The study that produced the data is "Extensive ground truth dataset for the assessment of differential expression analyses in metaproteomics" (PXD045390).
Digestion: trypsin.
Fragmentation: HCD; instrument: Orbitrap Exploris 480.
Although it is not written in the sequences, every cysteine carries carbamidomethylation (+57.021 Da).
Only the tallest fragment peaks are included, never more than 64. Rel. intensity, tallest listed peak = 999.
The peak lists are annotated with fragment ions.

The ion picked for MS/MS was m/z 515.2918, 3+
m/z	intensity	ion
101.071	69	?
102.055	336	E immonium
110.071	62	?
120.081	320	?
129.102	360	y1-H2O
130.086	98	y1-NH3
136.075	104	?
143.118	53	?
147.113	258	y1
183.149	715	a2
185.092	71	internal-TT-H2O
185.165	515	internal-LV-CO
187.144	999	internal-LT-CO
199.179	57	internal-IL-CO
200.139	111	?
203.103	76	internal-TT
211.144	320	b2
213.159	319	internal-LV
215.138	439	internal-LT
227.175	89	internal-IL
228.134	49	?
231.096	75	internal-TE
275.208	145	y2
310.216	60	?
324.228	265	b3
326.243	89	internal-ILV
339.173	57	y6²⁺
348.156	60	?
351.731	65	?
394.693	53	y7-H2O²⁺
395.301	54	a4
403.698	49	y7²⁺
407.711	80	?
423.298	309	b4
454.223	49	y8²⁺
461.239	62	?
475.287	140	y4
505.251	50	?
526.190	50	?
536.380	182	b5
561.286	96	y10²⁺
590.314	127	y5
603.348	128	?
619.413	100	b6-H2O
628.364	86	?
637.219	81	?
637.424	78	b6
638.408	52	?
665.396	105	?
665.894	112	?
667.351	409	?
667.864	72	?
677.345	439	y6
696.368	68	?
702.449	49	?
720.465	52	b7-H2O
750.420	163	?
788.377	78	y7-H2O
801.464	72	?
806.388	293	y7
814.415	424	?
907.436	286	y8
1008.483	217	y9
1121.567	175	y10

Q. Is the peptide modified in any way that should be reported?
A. No, none.

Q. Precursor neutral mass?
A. 1542.854 Da, found by subtracting 1.00728 from the m/z and multiplying the difference by 3.

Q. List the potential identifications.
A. PILVLTTESDAEKK (prob. 99%)